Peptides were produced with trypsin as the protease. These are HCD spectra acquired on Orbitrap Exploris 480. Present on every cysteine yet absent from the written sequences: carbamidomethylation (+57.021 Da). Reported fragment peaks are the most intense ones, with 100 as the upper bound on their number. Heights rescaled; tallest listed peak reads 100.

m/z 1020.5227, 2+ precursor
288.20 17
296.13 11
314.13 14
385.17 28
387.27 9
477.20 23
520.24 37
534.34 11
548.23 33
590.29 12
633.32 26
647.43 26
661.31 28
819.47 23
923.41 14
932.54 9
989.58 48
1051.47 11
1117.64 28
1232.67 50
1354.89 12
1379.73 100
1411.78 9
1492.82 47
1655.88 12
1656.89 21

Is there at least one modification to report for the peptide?
No, there is none to report.

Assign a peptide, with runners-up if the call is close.
APSEYIFDQGLGDLFVIR - 99%

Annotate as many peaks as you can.
288.20 y2; 387.27 y3; 534.34 y4; 647.43 y5; 819.47 y7; 932.54 y8; 989.58 y9; 1117.64 y10; 1232.67 y11; 1379.73 y12; 1492.82 y13; 1655.88 y14; 385.17 b4; 548.23 b5; 661.31 b6; 923.41 b8; 1051.47 b9; 520.24 a5; 633.32 a6; 296.13 int PSE-H2O; 314.13 int PSE; 477.20 int PSEY; 1656.89 y14 iso1

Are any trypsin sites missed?
No missed sites.